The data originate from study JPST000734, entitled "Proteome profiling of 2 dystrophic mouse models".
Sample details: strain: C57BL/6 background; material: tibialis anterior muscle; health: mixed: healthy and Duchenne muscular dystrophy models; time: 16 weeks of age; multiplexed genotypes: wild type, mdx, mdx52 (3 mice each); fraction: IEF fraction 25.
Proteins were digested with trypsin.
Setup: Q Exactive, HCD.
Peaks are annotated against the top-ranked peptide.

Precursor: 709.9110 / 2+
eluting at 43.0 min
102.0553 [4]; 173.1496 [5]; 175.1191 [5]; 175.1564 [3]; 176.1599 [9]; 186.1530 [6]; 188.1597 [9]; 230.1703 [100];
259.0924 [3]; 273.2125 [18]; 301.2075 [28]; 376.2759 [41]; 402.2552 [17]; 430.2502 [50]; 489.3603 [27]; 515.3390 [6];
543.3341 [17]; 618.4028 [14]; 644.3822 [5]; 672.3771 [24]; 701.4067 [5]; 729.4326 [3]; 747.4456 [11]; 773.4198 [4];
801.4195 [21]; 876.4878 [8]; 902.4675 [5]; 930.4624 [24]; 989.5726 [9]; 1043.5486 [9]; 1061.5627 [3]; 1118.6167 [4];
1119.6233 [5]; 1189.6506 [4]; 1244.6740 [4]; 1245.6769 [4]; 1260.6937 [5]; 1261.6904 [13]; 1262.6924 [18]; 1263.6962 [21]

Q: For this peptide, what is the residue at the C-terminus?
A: Lysine [K].

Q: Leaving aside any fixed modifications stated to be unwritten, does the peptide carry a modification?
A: Yes, the peptide has a TMT 6/10/11-plex tag on the N-terminus and a TMT 6/10/11-plex tag on K8.

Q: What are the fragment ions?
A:
y1: 376.2759
y2: 489.3603
y3: 618.4028
y4: 747.4456
y5: 876.4878
y6: 989.5726
y7: 1118.6167
b1: 301.2075
b2: 430.2502
b3: 543.3341
b4: 672.3771
b5: 801.4195
b6: 930.4624
b7: 1043.5486
y4-H2O: 729.4326
a1: 273.2125
a2: 402.2552
a3: 515.3390
a4: 644.3822
a5: 773.4198
a6: 902.4675
int(EE): 259.0924
imm(E): 102.0553
cleaved tag: 230.1703
y7+i: 1119.6233

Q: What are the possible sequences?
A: (+229.16)-AELEEELK(+229.16) - firm

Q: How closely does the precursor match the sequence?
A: From the calculated m/z, 709.9108, an error of +0.3 ppm follows.